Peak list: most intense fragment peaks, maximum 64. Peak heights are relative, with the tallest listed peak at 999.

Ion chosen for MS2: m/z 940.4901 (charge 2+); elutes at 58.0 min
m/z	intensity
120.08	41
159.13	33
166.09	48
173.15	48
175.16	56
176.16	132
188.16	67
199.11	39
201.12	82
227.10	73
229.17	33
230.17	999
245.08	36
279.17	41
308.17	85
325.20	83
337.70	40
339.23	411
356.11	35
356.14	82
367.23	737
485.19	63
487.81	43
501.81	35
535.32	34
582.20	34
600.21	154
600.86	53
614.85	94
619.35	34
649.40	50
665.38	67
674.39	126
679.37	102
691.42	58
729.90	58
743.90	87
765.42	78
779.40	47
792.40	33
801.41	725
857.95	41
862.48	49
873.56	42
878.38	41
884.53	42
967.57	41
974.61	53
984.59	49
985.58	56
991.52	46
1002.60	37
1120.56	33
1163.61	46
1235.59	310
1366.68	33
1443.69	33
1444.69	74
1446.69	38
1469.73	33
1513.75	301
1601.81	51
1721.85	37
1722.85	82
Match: [TMT6plex]-HPARPLTPEEEDLF, very strong, 99%
Modified residues: a TMT 6/10/11-plex tag on the N-terminus
Molecular formula: C82[13C]4H131N20[15N]O26
Theoretical neutral mass: 1878.9679 Da
Precursor mass error: -1.2 ppm
Matched intensity: 71%
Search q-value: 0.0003
Marked peaks: 120.08 -> immonium F, 166.09 -> y1, 199.11 -> int TP, 227.10 -> int PE, 230.17 -> cleaved tag, 245.08 -> int ED, 279.17 -> y2, 325.20 -> int PAR, 339.23 -> a1, 356.14 -> int PEE, 367.23 -> b1, 485.19 -> int PEEE, 501.81 -> b7^2+, 535.32 -> b3, 600.21 -> int PEEED, 614.85 -> b9^2+, 674.39 -> b4-NH3, 679.37 -> b10^2+, 691.42 -> b4, 743.90 -> b11^2+, 792.40 -> b12-H2O^2+, 801.41 -> b12^2+, 857.95 -> b13^2+, 878.38 -> y7, 884.53 -> b6-NH3, 974.61 -> a7, 984.59 -> b7-H2O, 985.58 -> b7-NH3, 1002.60 -> b7, 1513.75 -> y13, 1601.81 -> b12

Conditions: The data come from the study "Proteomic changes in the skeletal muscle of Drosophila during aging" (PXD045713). The origin of the sample is Drosophila melanogaster. Recorded for this sample: run type: fraction series; strain: w1118; material: thorax (skeletal muscle), male; mixed conditions: age 1 week and 8 weeks; fraction: 4. Proteins were cut into peptides with trypsin. Peptides were fragmented with HCD and the spectra were recorded on Orbitrap Fusion.